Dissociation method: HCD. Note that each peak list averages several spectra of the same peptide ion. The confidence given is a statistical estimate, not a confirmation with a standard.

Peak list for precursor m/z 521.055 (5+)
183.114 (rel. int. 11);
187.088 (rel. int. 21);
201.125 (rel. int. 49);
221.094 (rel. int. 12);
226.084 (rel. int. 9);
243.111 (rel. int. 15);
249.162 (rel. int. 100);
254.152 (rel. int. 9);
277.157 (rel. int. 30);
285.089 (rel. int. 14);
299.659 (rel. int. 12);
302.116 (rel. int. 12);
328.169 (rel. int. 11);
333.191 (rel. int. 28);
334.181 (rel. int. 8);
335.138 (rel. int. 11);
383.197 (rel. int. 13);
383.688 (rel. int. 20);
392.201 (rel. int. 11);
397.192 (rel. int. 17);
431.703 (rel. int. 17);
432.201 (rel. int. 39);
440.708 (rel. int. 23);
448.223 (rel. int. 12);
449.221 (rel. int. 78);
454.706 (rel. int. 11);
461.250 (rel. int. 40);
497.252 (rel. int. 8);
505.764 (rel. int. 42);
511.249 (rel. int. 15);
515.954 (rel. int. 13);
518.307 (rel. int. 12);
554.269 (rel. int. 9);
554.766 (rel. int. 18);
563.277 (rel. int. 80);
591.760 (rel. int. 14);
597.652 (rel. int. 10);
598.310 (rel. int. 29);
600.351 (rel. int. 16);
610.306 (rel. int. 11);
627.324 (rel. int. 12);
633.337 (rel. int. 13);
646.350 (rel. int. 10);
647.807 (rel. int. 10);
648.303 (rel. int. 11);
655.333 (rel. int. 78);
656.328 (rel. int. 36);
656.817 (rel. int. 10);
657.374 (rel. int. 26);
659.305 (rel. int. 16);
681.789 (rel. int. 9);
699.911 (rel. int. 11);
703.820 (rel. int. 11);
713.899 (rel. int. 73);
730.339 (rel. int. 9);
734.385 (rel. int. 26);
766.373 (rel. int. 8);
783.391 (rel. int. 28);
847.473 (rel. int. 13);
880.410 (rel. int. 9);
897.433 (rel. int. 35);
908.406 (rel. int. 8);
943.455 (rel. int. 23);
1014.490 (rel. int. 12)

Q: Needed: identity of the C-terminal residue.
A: It is arginine (R).

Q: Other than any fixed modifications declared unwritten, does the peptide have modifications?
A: No, nothing to report.

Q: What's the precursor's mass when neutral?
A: 2600.239 Da, from (m/z − 1.00728) × 5.

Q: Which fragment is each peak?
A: y(3) at 333.191, y(4) at 461.250, y(5) at 598.310, y(5)^2+ at 299.659, y(6) at 655.333, y(6)^2+ at 328.169, y(7) at 783.391, y(7)^2+ at 392.201, y(8) at 897.433, y(8)^2+ at 449.221, y(9)^2+ at 505.764, y(10)^2+ at 563.277, b(2) at 277.157, b(3) at 334.181, b(4) at 448.223, b(11)^2+ at 610.306, y(7)-H2O^2+ at 383.197, y(7)-NH3^2+ at 383.688, y(8)-NH3 at 880.410, y(8)-NH3^2+ at 440.708, y(9)-NH3^2+ at 497.252, y(10)-H2O^2+ at 554.269, y(10)-NH3^2+ at 554.766, y(11)-NH3^2+ at 647.807, b(6)-NH3 at 659.305, a(2) at 249.162, internal-YG at 221.094, internal-NQ at 243.111, internal-WD at 302.116, internal-YGN at 335.138, y(11)-NH3^2+ 13C at 648.303, y(6) 13C at 656.328

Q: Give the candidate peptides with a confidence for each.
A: LYGNLDKTQADAWDINQGHQSAR
P(correct): 0.99

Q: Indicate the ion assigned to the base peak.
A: m/z 249.162: a(2), the first 2 residues (LY), charge 1+, minus CO.